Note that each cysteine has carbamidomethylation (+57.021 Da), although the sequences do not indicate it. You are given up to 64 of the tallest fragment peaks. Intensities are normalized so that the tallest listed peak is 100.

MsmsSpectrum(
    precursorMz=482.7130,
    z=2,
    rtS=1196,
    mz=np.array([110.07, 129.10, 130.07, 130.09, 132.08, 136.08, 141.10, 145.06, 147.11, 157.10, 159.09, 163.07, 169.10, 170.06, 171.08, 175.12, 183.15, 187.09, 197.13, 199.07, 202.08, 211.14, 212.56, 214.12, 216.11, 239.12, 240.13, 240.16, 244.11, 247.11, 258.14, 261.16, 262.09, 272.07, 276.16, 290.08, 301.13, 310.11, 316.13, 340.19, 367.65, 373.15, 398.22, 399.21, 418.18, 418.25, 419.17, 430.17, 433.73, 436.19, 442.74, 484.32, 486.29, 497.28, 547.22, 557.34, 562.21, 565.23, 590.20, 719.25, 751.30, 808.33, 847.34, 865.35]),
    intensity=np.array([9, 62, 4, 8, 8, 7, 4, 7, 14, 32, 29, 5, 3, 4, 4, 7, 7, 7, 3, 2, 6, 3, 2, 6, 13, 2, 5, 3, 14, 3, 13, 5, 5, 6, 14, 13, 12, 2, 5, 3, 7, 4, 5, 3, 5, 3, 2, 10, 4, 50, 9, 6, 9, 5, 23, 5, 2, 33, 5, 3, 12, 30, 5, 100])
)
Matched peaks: 147.11 [y1 +K] | 276.16 [y2 +E] | 436.19 [y3 +C] | 565.23 [y4 +E] | 751.30 [y5 +W] | 808.33 [y6 +G] | 865.35 [y7 +G] | 157.10 [b2 +VG] | 214.12 [b3 +G] | 130.09 [y1-NH3] | 258.14 [y2-H2O] | 418.18 [y3-H2O] | 547.22 [y4-H2O] | 367.65 [y5-NH3^2] | 847.34 [y7-H2O] | 129.10 [a2] | 216.11 [internal-GW-CO] | 244.11 [internal-GW] | 262.09 [internal-EC-CO] | 272.07 [internal-EC-H2O] | 290.08 [internal-EC] | 301.13 [internal-GGW] | 316.13 [internal-WE] | 373.15 [internal-GWE] | 430.17 [internal-GGWE] | 159.09 [immonium W]
Proposed peptides: {"VGGWECEK": 0.99}
Calculated mass: 963.4120 Da | Explained intensity: 75% | Bonds covered: 7 of 7 | Observed mass: 963.411 Da | Termini: one end was not made by the enzyme

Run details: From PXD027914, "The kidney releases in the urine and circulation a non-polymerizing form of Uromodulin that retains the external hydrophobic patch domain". Sample source (organism): Homo sapiens. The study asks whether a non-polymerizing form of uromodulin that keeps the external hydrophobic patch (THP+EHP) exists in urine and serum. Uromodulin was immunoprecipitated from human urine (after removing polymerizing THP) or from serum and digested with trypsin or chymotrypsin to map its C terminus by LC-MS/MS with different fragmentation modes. Conditions of this sample: material: urine; method: Orbitrap Exploris 480, FAIMS 3 compensation voltages, 180 min gradient. Protease: trypsin. Frag. method: HCD.